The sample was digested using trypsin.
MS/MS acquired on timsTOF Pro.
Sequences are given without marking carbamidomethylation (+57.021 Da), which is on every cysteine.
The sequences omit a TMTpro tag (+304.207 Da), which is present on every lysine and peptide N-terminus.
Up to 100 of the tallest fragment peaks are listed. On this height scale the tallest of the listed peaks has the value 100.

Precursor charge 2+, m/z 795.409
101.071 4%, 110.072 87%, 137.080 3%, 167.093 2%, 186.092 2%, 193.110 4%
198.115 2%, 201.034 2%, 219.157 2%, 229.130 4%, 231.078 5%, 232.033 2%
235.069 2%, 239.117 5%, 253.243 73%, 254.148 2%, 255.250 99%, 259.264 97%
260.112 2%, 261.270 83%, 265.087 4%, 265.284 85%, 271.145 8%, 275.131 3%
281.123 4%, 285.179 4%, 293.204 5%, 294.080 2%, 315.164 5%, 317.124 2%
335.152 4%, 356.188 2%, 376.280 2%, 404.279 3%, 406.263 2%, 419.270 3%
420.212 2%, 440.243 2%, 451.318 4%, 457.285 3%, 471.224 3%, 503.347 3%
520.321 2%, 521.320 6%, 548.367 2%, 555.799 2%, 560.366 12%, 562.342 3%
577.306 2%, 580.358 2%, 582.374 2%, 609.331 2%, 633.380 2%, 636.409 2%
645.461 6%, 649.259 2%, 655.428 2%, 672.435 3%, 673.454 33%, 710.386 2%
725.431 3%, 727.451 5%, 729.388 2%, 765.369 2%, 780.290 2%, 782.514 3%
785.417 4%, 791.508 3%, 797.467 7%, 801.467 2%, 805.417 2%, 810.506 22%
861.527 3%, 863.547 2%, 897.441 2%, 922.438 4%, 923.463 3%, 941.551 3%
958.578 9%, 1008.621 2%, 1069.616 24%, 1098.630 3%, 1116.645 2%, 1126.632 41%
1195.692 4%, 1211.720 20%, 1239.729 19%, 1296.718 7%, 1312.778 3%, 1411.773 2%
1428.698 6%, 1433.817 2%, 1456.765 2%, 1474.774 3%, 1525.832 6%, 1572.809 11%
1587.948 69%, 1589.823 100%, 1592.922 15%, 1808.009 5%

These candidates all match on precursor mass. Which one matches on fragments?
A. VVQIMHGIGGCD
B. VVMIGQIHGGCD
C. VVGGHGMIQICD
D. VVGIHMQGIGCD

D fits best.

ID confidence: 99%
What each peak is: imm. Q (101.07) | imm. H (110.07) | y2 (294.08) | internal MQG (317.12) | internal QGIG (356.19) | a1 (376.28) | b1 (404.28) | b2 (503.35) | b3 (560.37) | a4 (645.46) | y6 (649.26) | b4 (673.45) | y7 (780.29) | a5 (782.51) | b5 (810.51) | b6 (941.55) | b7 (1069.62) | a8 (1098.63) | b8 (1126.63) | a9 (1211.72) | b9 (1239.73) | b10 (1296.72) | b11 (1456.77)